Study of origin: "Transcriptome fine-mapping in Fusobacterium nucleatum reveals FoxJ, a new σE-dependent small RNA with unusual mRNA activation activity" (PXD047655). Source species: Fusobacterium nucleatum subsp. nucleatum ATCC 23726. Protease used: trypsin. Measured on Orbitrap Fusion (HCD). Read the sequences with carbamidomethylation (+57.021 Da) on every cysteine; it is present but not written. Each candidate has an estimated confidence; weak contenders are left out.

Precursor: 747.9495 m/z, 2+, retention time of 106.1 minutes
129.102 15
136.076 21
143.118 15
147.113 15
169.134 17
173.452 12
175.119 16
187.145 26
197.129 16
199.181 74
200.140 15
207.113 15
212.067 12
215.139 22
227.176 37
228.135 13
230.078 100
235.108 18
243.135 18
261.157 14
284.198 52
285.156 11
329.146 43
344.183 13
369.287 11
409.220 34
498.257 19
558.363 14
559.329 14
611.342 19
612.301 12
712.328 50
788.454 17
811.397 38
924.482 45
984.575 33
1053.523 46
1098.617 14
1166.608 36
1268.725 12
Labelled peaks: 129.102 y1-18 | 147.113 y1 | 199.181 a2 | 227.176 b2 | 261.157 y2 | 284.198 b3 | 285.156 internal GIN | 498.257 internal PVTEA | 558.363 y5 | 611.342 internal PVTEAL | 788.454 y7 | 984.575 y9 | 1098.617 y10 | 1268.725 y12
First choice: IIGINPVTEALLNK (secure, 99%)
PTMs: none
Calculated monoisotopic mass: 1493.8817 Da
Taxon: Fusobacterium nucleatum
Precursor neutral mass: 1493.884 Da
Order not fixed by the main ion series: P6-V7, T8-E9, A10-L12